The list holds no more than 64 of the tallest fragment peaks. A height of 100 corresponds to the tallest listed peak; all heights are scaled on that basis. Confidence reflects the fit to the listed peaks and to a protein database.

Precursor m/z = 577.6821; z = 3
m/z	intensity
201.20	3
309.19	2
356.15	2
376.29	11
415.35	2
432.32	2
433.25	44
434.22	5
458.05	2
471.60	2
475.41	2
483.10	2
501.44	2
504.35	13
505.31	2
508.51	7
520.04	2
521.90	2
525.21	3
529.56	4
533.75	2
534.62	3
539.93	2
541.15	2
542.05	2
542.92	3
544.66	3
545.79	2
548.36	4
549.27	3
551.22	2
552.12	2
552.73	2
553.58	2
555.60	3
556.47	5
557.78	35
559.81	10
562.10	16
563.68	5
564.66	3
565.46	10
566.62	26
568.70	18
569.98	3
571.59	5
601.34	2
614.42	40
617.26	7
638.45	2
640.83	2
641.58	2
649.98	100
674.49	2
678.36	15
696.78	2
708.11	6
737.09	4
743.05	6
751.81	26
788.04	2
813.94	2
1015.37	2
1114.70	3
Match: (tmt)-SLEDLDLVIAGK(tmt)
Confidence in the match: confident
Also possible: nothing close
Formula: C72[13C]8H137N15[15N]2O24
Calculated mass: 1730.0231 Da
Error: +0.8 ppm
Matched intensity: 56%
Bonds covered: 7 of 11
Protein: AT-rich interactive domain-containing protein 5B (Arid5b, Q8BM75)
Residues whose order the peaks leave open: L2-D4, L5-L7
Peak annotations:
  649.98 b10^2
  433.25 y2
  614.42 b9^2
  557.78 b8^2
  678.36 b11^2
  504.35 y3
  376.29 y1
  508.51 b7^2
  708.11 y11^2
  434.22 y2 isotope
  529.56 y8^2
  1114.70 b8
  505.31 y3 isotope
  1015.37 b7

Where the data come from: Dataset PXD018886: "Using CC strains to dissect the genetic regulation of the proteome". Sample source (organism): Mus musculus. The sample: material: liver; strain: Collaborative Cross inbred strains (mixed); mixed: 10 Collaborative Cross mice of both sexes plus pooled reference channel. The peptides result from digestion with trypsin. Measured on Orbitrap Fusion Lumos (CID). The fragment scans are low resolution (about ±0.5 m/z).